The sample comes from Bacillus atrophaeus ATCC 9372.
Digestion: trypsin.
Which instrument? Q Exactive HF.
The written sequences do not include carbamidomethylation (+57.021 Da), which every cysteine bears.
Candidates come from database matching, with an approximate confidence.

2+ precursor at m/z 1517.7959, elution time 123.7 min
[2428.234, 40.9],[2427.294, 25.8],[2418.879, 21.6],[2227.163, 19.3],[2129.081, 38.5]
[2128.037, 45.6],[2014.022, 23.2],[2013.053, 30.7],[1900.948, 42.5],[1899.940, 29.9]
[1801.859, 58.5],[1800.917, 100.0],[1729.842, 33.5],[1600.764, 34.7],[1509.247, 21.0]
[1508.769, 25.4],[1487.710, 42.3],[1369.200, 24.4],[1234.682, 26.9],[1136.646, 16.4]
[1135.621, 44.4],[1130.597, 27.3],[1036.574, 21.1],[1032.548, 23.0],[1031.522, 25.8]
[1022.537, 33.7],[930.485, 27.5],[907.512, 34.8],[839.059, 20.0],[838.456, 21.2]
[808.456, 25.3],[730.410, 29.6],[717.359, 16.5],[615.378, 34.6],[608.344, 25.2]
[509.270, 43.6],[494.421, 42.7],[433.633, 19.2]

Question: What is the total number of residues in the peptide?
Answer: Number of residues: 29.

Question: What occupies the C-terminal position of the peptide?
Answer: K = lysine.

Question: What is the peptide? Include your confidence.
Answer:
- VPTPNVSLVDLVAELNQDVTAEDVNAALK, very strong

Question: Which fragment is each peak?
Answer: b5 509.270, b6 608.344, y6 615.378, y7 730.410, b8 808.456, b9 907.512, y9 930.485, b10 1022.537, y10 1031.522, y11 1130.597, b11 1135.621, b12 1234.682, y26^2 1369.200, y14 1487.710, parent-H2O^2 1508.769, parent-NH3^2 1509.247, y16 1729.842, y17 1800.917, y18 1899.940, y18 13C 1900.948, y19 2013.053, y20 2128.037, y21 2227.163, y23 2427.294

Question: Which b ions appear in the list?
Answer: b5, b6, b8, b9, b10, b11 and b12.

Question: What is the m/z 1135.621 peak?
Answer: The ion b11 gives the peak at m/z 1135.621; it corresponds to the first 11 residues (VPTPNVSLVDL), charge 1+.

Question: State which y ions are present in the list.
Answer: y6, y7, y9, y10, y11, y14, y16, y17, y18, y19, y20, y21, y23 and y26.

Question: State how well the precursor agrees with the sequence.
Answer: The computed m/z is 1517.8008; the error is therefore -3.2 ppm.